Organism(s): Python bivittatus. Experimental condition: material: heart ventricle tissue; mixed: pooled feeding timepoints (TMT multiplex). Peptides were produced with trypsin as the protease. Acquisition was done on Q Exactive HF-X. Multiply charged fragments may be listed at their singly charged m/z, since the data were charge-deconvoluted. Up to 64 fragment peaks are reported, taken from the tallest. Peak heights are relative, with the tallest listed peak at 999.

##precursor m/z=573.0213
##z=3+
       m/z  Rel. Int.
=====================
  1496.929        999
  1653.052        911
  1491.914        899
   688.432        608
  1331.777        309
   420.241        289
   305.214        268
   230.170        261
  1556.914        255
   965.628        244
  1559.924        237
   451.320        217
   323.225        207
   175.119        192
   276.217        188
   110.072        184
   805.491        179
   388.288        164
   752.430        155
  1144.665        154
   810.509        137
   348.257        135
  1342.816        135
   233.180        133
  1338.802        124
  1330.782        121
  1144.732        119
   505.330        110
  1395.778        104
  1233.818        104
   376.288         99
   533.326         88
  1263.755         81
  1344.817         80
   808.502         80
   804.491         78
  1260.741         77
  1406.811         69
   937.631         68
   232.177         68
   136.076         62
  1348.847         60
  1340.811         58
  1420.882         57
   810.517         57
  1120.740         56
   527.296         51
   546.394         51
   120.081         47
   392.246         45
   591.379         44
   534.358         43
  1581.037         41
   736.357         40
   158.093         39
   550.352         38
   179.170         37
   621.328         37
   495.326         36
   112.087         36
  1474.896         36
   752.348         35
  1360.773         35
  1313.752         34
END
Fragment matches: 451.320 y1 +K[TMTpro]; 752.430 y4 +PGM[Oxidation]; 420.241 b1 +[TMTpro]-D; 533.326 b2 +I; 965.628 b3 +K[TMTpro]; 534.358 y2-64; 591.379 y3-64; 688.432 y4-64; 1120.740 y5-64; 1233.818 y6-64; 392.246 a1; 505.330 a2; 937.631 a3; 305.214 intact tag
Sequence: [TMTpro]-DIK[TMTpro]PGM[Oxidation]K[TMTpro] (90%)
Mods: a TMTpro tag on the N-terminus, a TMTpro tag on K3, oxidation on M6 and a TMTpro tag on K7
Molecular formula: C58[13C]21H136N12[15N]6O20S
Mass error: -0.3 ppm
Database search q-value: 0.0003
Protein match: SOSS complex subunit B1 (NABP2, A0A9F2KV58)
Residues: 9-15
Protein's organism: Python bivittatus
Stretches of unproven order: P4-M6